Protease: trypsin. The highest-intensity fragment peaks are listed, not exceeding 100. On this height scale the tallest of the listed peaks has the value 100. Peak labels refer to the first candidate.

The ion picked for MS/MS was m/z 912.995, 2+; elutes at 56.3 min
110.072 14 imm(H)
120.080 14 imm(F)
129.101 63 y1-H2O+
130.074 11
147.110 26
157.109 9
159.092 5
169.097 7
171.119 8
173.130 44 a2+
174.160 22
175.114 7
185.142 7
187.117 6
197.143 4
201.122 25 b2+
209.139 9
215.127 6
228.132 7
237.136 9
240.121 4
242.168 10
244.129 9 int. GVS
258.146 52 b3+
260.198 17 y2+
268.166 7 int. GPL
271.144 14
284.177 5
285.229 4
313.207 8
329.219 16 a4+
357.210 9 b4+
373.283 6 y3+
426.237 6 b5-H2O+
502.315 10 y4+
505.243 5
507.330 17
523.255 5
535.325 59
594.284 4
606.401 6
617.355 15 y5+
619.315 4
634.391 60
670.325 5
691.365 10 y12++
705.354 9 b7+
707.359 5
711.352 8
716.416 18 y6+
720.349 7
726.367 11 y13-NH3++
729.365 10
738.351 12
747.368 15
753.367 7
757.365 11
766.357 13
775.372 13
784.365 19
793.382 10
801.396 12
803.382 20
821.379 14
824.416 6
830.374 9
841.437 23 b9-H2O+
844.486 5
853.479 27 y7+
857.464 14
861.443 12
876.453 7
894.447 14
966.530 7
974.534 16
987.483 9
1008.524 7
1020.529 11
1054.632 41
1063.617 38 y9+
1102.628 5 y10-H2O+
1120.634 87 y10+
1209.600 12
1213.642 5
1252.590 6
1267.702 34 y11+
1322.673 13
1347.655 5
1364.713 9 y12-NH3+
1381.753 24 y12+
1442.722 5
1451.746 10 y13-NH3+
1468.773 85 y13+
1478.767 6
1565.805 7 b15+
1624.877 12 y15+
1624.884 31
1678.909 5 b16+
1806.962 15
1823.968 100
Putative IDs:
  SIGVSNFGPLHVDELLK [99%]
PTMs: none
Molecular formula: C83H133N21O25
Monoisotopic mass: 1823.9781 Da
Explained intensity: 45%
Bonds covered: 14 of 16
Neutral mass: 1823.975 Da
Stretches of unproven order: S1-I2, P9-L10